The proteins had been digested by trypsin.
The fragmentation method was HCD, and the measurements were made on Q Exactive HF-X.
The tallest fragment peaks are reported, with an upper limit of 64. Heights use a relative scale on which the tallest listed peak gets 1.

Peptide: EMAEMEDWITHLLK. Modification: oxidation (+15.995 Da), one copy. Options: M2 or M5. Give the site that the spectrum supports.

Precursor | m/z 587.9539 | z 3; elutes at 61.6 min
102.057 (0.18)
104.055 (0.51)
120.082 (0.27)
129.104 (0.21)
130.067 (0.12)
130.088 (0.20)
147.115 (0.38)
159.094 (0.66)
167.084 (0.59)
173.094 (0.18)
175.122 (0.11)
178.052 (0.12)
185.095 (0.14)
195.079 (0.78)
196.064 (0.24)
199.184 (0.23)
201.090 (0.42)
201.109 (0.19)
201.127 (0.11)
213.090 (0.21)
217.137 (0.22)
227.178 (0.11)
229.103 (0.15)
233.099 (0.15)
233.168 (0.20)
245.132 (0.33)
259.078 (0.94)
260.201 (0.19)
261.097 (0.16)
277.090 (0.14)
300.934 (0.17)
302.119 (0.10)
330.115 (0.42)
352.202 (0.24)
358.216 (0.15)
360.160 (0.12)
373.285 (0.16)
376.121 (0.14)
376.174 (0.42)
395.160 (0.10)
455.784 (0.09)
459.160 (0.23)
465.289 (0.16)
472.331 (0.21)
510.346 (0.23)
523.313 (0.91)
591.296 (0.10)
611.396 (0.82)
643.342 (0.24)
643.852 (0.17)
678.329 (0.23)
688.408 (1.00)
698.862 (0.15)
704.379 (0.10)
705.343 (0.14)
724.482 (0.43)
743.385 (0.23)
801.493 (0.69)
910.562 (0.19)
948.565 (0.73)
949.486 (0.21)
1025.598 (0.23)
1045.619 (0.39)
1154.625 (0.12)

M2 carries the modification: EM(+15.99)AEMEDWITHLLK. With the modification on M2 there is a fit to b2 at 277.090, y10^2+ at 643.342 and y12^2+ at 743.385; with it on M5 there is not.

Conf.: very high
Fragment matches: 102.06 = a1 | 104.06 = immonium M | 129.10 = y1-18 | 130.09 = y1-17 | 147.12 = y1 | 159.09 = immonium W | 213.09 = b2-64 | 259.08 = b2-18 | 260.20 = y2 | 277.09 = b2 | 330.12 = b3-18 | 352.20 = int ITH | 373.29 = y3 | 376.12 = int MED | 455.78 = y7^2+ | 459.16 = b4-18 | 465.29 = int ITHL | 510.35 = y4 | 611.40 = y5 | 643.34 = y10^2+ | 698.86 = y11-18^2+ | 724.48 = y6 | 743.39 = y12^2+ | 910.56 = y7 | 1025.60 = y8 | 1154.63 = y9
Probably co-isolated: MPFITDILAR [z=2] - 175.12 = y1 | 229.10 = b2 | 376.17 = b3 | 472.33 = y4 | 688.41 = y6 | 801.49 = y7 | 948.57 = y8 | 1045.62 = y9